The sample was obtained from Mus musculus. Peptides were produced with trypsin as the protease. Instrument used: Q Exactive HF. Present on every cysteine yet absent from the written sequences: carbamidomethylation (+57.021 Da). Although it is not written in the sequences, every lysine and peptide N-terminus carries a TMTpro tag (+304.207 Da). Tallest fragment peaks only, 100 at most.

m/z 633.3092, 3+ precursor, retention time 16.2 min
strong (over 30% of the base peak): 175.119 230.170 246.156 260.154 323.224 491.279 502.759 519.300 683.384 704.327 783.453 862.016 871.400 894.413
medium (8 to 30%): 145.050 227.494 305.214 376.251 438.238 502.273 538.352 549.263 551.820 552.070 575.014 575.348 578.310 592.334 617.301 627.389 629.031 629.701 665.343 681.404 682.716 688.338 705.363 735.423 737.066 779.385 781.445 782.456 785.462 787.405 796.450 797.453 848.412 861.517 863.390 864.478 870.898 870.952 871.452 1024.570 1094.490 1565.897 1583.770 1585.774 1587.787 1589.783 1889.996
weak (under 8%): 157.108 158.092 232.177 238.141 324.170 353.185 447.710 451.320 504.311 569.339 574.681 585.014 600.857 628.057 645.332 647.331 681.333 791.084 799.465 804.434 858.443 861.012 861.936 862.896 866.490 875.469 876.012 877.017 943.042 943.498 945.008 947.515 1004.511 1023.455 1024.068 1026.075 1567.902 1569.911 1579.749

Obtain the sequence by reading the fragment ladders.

Neutral mass 1896.906 Da (precursor m/z 633.3092, 3+).

Start at 19.018 (water plus a proton) and follow the y series from the C-terminus:
y1 175.119: +156.101 = R
y? 519.300: +344.181 = residues left unassigned
y? 705.363: +186.063 = a gap (could be W, or A + D, or E + G, in either order)
y? 804.434: +99.071 = V
y? 875.469: +71.035 = A
y? 1004.511: +129.042 = E
Whole peptide (MH+) minus the last y ion: 893.40 = residues left unassigned

Beginning at a proton (1.007), read the b ions from the N-terminus:
b1 376.251: +375.244 = A with the terminal +304.21
b2 491.279: +115.028 = D
b3 578.310: +87.031 = S
b4 665.343: +87.033 = S
b5 779.385: +114.042 = N
b6 894.413: +115.028 = D
b7 1023.455: +129.042 = E
b8 1094.490: +71.035 = A

What the steps support is ADSSNDEAV[186.063 Da][344.181 Da]R; they leave the rest open.

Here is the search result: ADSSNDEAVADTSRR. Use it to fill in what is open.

AD accounts for the 186.063 gap (calc. 186.064).
TSR accounts for the 344.181 gap (calc. 344.181).
Calculated mass 1896.910 Da; observed 1896.906 Da.

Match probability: 99%
Labelled peaks:
ion	m/z
y1-H2O+	157.108
y1-NH3+	158.092
y1+	175.119
y4++	260.154
intact tag	305.214
y6++	353.185
b1+	376.251
y8++	438.238
b2+	491.279
y4-NH3+	502.273
y9++	502.759
y4+	519.300
b3+	578.310
b4-H2O+	647.331
b4+	665.343
y6-NH3+	688.338
y13++	704.327
y6+	705.363
b5+	779.385
y7-NH3+	787.405
y7+	804.434
y8-NH3+	858.443
y8+	875.469
b6+	894.413
y9+	1004.511
b7+	1023.455
b8+	1094.490